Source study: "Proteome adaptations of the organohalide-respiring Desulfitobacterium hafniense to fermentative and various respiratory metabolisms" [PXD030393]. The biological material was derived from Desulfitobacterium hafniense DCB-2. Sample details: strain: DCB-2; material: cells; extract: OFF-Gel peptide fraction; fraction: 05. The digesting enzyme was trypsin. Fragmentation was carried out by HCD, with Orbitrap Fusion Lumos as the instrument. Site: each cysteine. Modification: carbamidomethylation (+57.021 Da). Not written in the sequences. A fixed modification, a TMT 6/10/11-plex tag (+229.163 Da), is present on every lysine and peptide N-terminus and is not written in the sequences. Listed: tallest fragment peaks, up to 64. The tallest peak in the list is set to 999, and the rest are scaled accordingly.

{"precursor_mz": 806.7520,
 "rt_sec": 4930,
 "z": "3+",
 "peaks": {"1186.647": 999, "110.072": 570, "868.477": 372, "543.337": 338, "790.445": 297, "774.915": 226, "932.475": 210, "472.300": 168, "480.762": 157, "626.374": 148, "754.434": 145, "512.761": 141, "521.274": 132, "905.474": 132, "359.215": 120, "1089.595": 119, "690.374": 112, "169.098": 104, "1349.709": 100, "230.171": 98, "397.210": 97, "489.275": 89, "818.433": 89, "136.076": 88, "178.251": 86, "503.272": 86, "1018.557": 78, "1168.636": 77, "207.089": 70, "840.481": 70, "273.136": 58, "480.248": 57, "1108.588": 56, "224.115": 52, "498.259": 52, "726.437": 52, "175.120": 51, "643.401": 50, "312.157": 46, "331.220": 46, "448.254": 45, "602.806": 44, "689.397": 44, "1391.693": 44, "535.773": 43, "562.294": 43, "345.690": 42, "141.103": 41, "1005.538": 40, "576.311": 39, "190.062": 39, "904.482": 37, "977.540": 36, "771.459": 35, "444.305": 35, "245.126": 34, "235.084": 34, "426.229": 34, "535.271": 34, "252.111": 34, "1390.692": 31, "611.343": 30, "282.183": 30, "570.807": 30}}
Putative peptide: ELAM(ox)QNHYPAIDTLQSVSR
Confidence in the match: secure
PTMs: oxidation on M4; Formula: C101[13C]4H169N28[15N]O34S; Calculated monoisotopic mass: 2417.2212 Da; Share of listed intensity explained: 74%; Backbone bonds with an ion: 16 of 18; From protein: Peptidase C14, ICE, catalytic subunit p20, active site (Dhaf_4147, B8FTR3); Position in protein: 335-353; Precursor neutral mass: 2417.234 Da; Order not fixed by the main ion series: S16-S18
Peak labels:
Imm-H 110.072
Imm-Y 136.076
PA-CO internal 141.103
PA internal 169.098
y1 175.120
NH-CO internal 224.115
intact tag 230.171
y2-NH3 245.126
NH internal 252.111
PAI internal 282.183
a1 331.220
b1 359.215
PAID internal 397.210
a2 444.305
y4 448.254
b2 472.300
PAIDT internal 498.259
b7^2+ 535.271
b7^2+ isotope 535.773
b3 543.337
y5 576.311
PAIDTL internal 611.343
b4-CH4SO 626.374
y6 689.397
b4 690.374
b5-CH4SO 754.434
y7 790.445
b5 818.433
b6-CH4SO 868.477
a6 904.482
y8 905.474
b6 932.475
b7-CH4SO 1005.538
y9 1018.557
y10 1089.595
y11-H2O 1168.636
y11 1186.647
y12 1349.709